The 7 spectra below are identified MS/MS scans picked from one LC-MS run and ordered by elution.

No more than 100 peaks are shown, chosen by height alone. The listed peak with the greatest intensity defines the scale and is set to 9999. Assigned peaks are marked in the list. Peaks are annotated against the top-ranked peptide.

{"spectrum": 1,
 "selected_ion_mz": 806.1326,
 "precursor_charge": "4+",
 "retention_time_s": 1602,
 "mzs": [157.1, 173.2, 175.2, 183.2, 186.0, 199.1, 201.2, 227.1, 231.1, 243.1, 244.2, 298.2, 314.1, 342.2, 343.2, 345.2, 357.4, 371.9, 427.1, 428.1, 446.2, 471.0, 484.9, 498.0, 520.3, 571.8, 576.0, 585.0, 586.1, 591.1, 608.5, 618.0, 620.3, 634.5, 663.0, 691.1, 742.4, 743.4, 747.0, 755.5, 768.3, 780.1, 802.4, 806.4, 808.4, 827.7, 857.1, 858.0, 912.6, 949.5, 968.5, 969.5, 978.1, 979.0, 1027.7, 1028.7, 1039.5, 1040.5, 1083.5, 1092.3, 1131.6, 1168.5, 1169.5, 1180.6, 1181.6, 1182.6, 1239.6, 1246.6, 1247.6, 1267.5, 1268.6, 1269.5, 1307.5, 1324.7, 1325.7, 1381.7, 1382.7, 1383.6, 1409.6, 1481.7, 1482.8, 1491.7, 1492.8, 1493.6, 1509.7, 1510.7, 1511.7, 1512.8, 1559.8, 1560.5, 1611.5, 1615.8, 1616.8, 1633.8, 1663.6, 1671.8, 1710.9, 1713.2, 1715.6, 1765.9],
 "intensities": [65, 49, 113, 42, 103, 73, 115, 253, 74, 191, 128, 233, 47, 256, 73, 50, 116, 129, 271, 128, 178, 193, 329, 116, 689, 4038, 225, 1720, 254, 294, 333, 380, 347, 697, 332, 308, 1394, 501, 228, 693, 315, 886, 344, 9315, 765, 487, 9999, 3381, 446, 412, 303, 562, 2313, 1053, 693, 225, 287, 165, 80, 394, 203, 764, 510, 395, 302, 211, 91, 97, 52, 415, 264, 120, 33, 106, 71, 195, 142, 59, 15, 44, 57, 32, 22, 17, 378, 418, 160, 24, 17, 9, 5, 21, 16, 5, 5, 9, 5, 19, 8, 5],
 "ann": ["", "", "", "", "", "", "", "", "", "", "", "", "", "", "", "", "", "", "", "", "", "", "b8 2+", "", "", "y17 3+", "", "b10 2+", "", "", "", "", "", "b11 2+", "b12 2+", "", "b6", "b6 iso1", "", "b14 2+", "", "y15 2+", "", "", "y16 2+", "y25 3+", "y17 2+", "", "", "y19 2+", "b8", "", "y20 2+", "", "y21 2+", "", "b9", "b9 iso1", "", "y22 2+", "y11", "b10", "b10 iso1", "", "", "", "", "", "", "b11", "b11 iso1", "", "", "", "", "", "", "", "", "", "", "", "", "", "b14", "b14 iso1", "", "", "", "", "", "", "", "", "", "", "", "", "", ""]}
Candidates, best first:
  VTREQQPEAEVGGQPGPSQDSTSHASDTVAR (confidence 99%)
Mods: none

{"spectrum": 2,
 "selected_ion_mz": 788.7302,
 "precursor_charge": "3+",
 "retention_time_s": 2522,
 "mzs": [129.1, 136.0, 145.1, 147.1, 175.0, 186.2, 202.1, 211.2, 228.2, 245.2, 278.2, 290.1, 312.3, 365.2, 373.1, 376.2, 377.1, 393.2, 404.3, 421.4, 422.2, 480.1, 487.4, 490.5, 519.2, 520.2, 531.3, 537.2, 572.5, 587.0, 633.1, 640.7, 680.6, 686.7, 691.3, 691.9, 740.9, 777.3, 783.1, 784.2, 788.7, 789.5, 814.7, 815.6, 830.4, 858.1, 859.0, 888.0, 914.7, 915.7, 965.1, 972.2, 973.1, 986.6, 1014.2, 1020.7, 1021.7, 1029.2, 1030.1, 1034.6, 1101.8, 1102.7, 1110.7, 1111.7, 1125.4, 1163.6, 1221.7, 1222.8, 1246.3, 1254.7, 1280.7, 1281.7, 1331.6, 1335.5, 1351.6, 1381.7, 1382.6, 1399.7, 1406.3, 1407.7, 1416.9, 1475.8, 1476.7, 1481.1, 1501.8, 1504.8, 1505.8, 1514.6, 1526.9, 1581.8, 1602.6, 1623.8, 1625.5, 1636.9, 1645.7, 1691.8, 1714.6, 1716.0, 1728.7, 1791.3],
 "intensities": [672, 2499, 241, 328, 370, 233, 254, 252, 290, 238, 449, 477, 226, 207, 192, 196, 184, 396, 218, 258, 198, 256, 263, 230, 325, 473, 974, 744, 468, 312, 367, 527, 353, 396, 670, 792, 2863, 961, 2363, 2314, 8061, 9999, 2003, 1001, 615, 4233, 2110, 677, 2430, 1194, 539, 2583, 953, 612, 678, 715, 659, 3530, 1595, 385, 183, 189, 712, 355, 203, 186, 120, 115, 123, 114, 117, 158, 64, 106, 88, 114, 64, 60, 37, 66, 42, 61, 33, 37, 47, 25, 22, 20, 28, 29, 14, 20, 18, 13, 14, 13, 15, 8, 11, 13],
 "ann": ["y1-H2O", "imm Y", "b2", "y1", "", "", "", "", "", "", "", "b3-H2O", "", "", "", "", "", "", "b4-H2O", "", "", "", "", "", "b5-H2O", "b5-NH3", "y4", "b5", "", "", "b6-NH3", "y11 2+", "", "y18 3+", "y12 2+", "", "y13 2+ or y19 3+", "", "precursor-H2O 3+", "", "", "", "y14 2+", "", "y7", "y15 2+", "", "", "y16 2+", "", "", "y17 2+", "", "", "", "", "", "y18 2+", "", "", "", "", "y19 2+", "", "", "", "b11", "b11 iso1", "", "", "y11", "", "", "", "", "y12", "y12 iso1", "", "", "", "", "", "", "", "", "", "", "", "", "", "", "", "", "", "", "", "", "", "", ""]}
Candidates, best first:
  GSYNDLSFVTHANKEGIPMRK (confidence 99%)
Mods: none

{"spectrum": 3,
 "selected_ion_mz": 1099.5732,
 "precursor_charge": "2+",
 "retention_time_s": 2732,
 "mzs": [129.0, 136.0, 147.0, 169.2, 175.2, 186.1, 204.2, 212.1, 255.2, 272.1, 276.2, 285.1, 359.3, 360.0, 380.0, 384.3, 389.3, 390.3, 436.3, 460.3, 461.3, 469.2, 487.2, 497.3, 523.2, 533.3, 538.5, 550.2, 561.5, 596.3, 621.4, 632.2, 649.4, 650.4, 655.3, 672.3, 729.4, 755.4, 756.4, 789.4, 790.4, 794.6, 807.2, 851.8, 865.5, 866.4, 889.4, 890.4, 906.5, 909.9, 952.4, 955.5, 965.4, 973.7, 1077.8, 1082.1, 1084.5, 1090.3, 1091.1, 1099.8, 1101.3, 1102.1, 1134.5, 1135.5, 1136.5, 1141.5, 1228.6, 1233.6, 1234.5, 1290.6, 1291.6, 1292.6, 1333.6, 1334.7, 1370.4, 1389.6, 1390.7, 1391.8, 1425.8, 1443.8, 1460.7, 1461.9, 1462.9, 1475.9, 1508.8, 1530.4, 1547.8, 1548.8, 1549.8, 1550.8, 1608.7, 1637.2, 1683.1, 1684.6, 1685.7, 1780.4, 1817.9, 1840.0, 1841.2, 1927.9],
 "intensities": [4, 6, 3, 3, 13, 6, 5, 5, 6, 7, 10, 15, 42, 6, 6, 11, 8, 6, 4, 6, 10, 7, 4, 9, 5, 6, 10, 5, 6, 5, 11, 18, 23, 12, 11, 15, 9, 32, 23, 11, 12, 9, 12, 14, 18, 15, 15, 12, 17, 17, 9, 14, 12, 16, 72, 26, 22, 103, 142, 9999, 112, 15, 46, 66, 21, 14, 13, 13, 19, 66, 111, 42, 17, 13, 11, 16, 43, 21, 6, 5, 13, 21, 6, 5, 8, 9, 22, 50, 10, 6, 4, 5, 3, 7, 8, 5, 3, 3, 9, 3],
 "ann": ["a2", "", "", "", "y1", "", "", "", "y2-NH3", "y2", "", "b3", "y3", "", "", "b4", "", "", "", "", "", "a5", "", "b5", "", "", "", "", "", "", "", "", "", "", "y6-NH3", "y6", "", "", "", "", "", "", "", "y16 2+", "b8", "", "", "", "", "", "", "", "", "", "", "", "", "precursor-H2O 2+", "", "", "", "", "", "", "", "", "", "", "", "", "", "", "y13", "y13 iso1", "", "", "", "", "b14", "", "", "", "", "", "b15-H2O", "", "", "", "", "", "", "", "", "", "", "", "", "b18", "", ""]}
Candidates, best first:
  GVQVLPRDTASLSTTPSESPR (confidence 90%)
Mods: none

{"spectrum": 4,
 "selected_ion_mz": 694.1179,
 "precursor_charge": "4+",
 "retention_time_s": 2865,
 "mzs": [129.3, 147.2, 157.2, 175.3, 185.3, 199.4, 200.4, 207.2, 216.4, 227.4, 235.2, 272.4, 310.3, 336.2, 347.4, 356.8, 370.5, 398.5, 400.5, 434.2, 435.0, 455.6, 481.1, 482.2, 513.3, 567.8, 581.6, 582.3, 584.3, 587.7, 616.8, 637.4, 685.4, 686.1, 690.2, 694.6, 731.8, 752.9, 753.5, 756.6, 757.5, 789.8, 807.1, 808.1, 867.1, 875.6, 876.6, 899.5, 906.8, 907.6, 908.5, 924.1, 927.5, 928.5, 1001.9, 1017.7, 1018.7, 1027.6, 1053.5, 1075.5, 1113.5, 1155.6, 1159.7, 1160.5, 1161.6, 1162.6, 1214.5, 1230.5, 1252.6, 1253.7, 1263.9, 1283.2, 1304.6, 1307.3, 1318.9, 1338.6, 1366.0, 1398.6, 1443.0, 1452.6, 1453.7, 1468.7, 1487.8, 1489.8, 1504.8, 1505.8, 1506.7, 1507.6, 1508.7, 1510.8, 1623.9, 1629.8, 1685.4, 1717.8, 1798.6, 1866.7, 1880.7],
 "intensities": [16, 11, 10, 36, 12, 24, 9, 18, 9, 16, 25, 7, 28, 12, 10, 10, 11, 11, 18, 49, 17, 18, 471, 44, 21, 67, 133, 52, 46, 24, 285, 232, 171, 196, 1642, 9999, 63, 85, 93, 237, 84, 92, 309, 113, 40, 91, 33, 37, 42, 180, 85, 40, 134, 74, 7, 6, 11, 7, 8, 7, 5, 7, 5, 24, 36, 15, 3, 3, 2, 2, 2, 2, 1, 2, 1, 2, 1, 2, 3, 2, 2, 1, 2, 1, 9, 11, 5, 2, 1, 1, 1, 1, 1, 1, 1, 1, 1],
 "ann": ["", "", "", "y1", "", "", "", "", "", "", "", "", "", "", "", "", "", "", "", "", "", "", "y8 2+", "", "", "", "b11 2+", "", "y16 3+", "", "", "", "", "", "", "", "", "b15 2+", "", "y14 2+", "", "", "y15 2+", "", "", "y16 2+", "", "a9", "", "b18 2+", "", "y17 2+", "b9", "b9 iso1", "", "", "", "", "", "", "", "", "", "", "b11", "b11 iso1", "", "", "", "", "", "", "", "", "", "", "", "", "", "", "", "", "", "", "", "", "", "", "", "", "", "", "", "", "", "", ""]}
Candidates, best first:
  LAGRDLLSTPHTNGAPPDSGFLRPQR (confidence 90%)
Mods: none

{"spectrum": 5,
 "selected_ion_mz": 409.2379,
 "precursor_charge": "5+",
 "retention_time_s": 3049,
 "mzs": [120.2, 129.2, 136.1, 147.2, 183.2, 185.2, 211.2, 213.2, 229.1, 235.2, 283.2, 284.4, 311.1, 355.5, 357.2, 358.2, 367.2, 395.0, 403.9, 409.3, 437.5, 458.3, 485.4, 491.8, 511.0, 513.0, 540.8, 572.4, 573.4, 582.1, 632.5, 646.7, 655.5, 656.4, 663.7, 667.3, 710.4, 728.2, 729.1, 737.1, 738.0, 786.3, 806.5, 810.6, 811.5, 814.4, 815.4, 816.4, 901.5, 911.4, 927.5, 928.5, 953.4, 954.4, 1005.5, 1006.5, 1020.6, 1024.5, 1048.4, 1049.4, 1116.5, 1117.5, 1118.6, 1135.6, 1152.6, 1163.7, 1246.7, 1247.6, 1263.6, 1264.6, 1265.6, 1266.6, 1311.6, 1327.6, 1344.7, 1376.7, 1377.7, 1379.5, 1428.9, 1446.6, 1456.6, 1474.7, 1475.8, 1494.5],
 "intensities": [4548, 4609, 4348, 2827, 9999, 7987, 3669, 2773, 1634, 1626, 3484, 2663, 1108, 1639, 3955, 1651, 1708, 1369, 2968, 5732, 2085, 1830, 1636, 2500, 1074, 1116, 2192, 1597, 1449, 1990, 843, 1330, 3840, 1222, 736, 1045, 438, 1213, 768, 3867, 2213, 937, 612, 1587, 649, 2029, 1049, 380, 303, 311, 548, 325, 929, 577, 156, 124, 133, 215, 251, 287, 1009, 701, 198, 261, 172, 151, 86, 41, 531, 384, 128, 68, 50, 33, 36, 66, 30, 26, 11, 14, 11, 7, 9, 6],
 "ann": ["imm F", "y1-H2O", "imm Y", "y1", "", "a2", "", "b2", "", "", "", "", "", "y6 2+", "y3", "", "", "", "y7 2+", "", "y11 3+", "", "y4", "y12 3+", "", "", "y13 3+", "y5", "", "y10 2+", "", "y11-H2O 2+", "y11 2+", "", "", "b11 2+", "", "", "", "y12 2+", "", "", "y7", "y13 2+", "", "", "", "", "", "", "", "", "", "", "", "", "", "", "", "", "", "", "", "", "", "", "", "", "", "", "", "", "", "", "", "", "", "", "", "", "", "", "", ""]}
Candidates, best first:
  VLPIFYFAREPHSKPIK (confidence 99%)
Mods: none

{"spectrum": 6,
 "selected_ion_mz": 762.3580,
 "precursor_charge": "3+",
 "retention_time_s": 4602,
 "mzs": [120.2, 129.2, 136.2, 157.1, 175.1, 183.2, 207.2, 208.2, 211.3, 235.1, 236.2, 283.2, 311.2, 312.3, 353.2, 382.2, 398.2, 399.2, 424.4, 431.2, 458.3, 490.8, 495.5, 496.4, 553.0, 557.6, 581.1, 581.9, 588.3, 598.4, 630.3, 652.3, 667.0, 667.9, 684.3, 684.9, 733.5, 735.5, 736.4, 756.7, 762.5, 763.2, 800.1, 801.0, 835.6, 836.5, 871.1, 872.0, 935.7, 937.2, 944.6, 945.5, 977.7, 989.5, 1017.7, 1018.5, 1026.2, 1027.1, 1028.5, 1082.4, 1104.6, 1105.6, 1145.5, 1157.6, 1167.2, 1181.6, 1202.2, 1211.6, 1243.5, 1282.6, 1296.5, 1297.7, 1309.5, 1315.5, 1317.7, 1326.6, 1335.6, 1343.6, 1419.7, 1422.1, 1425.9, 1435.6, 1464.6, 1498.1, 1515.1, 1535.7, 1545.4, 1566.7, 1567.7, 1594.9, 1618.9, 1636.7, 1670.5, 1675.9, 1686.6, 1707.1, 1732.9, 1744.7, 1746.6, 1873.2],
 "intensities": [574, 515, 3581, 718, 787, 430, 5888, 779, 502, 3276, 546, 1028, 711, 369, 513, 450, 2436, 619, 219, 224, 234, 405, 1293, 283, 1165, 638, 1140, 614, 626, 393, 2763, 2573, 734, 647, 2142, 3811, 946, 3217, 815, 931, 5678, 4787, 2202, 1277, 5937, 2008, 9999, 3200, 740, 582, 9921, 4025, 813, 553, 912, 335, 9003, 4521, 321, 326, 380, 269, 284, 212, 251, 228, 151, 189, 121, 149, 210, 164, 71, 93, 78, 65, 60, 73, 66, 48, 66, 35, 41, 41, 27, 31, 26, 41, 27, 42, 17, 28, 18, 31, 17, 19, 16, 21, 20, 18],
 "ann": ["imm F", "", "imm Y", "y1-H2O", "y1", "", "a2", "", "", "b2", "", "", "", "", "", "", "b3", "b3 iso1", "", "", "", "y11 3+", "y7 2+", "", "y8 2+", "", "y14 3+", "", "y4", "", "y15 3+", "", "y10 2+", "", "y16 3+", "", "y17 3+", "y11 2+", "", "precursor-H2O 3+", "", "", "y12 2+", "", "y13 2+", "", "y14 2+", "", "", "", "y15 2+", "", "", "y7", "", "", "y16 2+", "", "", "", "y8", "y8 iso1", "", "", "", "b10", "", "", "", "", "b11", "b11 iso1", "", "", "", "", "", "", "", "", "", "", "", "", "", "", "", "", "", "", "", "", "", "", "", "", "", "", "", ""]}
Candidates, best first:
  SFYFAAEHLDDMNRWLNR (confidence 99%)
Mods: none

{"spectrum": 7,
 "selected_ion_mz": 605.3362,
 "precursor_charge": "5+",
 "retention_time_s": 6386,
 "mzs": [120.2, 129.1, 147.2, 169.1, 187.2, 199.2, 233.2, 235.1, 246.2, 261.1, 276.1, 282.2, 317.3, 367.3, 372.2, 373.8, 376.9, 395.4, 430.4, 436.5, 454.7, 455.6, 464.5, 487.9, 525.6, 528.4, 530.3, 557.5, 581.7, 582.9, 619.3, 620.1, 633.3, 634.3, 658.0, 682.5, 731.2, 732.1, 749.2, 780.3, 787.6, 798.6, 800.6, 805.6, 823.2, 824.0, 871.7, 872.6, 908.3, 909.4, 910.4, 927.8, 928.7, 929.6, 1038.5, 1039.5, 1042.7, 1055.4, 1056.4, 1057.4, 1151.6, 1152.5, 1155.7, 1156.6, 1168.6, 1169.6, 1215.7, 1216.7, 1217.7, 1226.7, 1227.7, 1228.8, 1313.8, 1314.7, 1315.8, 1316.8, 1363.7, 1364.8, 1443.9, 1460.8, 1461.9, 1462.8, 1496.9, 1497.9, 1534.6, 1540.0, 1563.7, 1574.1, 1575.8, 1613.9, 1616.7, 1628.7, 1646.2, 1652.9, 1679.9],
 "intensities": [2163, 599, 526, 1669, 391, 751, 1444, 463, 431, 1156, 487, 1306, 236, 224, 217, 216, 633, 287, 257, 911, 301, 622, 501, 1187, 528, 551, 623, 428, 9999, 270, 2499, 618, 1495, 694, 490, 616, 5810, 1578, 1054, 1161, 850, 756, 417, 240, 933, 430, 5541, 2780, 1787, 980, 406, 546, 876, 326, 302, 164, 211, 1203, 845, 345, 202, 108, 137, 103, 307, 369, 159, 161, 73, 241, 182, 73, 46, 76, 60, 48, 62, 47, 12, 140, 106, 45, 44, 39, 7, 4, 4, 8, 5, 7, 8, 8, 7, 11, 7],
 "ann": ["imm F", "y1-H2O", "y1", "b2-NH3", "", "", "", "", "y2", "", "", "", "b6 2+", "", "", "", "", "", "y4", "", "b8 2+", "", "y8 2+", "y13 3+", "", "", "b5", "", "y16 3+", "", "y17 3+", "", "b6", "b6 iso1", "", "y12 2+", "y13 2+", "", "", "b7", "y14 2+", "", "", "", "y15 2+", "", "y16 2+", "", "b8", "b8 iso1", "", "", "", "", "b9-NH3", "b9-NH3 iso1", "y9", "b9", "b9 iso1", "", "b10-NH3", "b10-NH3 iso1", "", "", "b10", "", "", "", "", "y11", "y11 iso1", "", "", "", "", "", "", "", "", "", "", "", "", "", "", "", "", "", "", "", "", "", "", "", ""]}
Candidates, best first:
  KGSQECFQFILPALPHAIDLLRDAIVK (confidence 99%)
Mods: none

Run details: The sample is from Mus musculus. Sample conditions: strain: Swiss; material: brain synaptic membrane fraction; time: postnatal day 15. enzyme=trypsin. The mass spectrometer used was Orbitrap Fusion, with HCD as the fragmentation method. Fragments were measured at unit resolution, so match them within 0.5 m/z.